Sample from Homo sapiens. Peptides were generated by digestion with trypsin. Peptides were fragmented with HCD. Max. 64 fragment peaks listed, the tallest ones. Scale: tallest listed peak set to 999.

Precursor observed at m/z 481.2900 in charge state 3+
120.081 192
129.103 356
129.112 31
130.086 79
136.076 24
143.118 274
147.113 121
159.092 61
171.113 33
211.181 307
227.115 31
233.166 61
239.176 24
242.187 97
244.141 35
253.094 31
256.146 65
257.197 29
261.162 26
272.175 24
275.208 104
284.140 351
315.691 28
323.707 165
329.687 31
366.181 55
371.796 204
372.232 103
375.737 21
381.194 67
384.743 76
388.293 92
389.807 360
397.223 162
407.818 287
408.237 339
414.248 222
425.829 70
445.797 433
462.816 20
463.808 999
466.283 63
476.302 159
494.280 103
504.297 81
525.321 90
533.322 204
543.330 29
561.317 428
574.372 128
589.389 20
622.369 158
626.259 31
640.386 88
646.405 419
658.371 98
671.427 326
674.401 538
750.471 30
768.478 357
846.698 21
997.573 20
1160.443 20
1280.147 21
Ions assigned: 120.081 -> imm F, 129.103 -> y1-H2O, 130.086 -> y1-NH3, 143.118 -> a2, 147.113 -> y1, 159.092 -> imm W, 171.113 -> b2, 257.197 -> y2-H2O, 275.208 -> y2, 381.194 -> internal PPW, 384.743 -> y6(2+), 388.293 -> y3, 397.223 -> b4-NH3, 414.248 -> b4, 494.280 -> internal IPPW, 504.297 -> internal ISRF, 525.321 -> internal PWLK, 533.322 -> a5, 561.317 -> b5, 574.372 -> y4, 622.369 -> internal PPWLK, 646.405 -> a6, 671.427 -> y5, 674.401 -> b6, 768.478 -> y6
Putative IDs:
  GISRFIPPWLKK 0.90
Mods: none
Calculated mass: 1440.8605 Da
Precursor mass error: -8.6 ppm
Protein match: Band 4.1-like protein 2 (EPB41L2, O43491)
Location: 73-84
Protein's organism: Homo sapiens
Order not shown by the fragments: G1-I2, S3-R4